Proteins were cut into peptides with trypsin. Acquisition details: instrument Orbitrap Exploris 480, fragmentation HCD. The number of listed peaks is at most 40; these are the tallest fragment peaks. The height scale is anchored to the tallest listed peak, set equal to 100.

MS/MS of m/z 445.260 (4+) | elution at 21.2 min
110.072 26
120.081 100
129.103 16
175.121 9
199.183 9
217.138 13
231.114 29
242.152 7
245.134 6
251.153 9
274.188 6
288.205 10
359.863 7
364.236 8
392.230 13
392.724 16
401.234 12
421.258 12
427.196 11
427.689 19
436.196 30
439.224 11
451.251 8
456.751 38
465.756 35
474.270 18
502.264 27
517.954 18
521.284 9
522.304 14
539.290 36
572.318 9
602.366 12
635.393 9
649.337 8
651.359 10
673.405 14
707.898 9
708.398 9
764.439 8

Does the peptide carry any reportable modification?
Negative.

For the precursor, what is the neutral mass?
Subtract 1.00728 from the m/z and multiply the result by 4: 1777.011 Da.

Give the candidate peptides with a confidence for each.
LLHLSANKHELTFVR - very high

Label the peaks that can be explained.
110.072 immonium H, 120.081 immonium F, 175.121 y1+, 199.183 a2+, 274.188 y2+, 364.236 b3+, 421.258 y3+, 451.251 y7++, 517.954 y13+++, 522.304 y4+, 572.318 b10++, 635.393 b6+, 651.359 y11++, 707.898 y12++, 708.398 y12++ M+1, 764.439 y6+